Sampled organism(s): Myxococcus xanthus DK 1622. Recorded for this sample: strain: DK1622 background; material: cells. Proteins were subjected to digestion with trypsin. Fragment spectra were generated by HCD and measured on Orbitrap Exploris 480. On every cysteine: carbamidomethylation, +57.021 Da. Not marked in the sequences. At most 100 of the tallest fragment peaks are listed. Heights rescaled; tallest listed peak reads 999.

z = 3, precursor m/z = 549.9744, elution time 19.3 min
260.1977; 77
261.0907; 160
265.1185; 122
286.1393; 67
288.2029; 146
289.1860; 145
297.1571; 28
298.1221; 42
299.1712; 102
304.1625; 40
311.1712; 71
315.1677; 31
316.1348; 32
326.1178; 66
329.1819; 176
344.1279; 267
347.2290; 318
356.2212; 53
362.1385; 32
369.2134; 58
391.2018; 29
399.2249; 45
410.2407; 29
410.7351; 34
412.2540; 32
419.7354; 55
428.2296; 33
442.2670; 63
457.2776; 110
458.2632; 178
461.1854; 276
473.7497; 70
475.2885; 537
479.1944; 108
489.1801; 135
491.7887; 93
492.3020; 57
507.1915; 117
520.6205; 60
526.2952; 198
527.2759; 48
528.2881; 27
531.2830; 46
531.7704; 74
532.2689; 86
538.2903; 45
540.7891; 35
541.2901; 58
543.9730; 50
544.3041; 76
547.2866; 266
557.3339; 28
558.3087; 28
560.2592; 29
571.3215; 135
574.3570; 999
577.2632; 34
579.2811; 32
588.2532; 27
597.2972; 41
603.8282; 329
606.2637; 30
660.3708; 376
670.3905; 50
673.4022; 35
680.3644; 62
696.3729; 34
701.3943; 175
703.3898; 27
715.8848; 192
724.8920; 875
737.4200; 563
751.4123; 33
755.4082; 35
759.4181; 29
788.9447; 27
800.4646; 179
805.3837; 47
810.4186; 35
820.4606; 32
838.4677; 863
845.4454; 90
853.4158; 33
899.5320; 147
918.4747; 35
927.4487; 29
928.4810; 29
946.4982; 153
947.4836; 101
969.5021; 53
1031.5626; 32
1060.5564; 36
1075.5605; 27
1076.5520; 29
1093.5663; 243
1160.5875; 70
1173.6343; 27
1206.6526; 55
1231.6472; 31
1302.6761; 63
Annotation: 289.1860 -> y3 +AAK | 673.4022 -> y6 +RID | 845.4454 -> y8 +GD | 946.4982 -> y9 +T | 473.7497 -> y9++ | 1093.5663 -> y10 +F | 547.2866 -> y10++ | 1206.6526 -> y11 +I | 603.8282 -> y11++ | 660.3708 -> y12++ +L | 724.8920 -> y13++ +E | 788.9447 -> y14++ +K | 526.2952 -> y14+++ | 329.1819 -> b3 +AKE | 442.2670 -> b4 +L | 680.3644 -> b12++ | 715.8848 -> b13++ +A | 751.4123 -> b14++ +A | 928.4810 -> y9-H2O | 1075.5605 -> y10-H2O | 1076.5520 -> y10-NH3 | 311.1712 -> b3-H2O | 543.9730 -> p-H2O+++ | 544.3041 -> p-NH3+++ | 356.2212 -> internal ELI
Sequence: AKELIFTGDRIDAAK
Confidence in the match: 0.99
Competing matches: -
Modified residues: none | Elemental formula: C73H122N20O23 | Monoisotopic mass: 1646.8992 Da | Error: +1.3 ppm | Explained intensity: 32% | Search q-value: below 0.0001 | Protein match: 3-hydroxybutyryl-CoA dehydratase (crt, Q1D5U2) | Position in protein: 156-170 | Organism: Myxococcus xanthus | Measured neutral mass: 1646.901 Da | Order taken from the database: G8-D9, R10-D12
Further peaks fit a co-eluting peptide: EMTYVQSLK/2 at m/z 549.78, with 260.1977 -> y2 | 261.0907 -> b2 | 347.2290 -> y3 | 362.1385 -> b3 | 475.2885 -> y4 | 574.3570 -> y5 | 737.4200 -> y6 | 838.4677 -> y7